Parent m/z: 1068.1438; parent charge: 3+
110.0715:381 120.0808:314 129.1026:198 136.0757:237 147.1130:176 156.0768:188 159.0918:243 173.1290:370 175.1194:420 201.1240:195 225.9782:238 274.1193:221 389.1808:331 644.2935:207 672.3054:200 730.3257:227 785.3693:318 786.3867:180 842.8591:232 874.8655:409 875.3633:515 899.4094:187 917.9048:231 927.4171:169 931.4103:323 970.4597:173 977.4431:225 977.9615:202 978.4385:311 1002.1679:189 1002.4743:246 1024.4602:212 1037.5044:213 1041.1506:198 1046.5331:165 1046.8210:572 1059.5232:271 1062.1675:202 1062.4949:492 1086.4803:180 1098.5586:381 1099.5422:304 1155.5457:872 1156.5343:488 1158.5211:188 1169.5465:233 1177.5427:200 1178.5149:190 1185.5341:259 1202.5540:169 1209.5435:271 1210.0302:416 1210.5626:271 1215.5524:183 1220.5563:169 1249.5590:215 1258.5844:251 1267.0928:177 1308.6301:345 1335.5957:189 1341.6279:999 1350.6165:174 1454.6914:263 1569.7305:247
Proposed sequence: SWFNHLGQYDTHM[+15.9949]DIWGGENFELSFR
Match probability: 90%
Mods: oxidation on M13 | Chemical formula: C146H196N38O43S | Calculated mass: 3201.4039 Da | Precursor mass error: +1.8 ppm | Bonds covered: 9 of 25
Fragment ions: y11 (1341.6279) | y10 (1155.5457) | b14^2 13C (875.3633) | y1 (175.1194) | b14^2 (874.8655) | imm. H (110.0715) | b15^2 (931.4103) | b6 (785.3693) | imm. F (120.0808) | y20^2 (1209.5435) | y12 (1454.6914) | y13 (1569.7305) | imm. W (159.0918) | imm. Y (136.0757) | b2 (274.1193) | b16^2 (1024.4602) | b8 (970.4597) | y15^2 (927.4171)

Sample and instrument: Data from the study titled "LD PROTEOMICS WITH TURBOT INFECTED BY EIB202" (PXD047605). Taxonomy: Scophthalmus maximus. Sample details: material: liver lipid droplets; time: 48 hours post-injection; treatment: PBS injection (control). Peptides were produced with trypsin as the protease. Fragmentation: HCD; instrument: Q Exactive HF.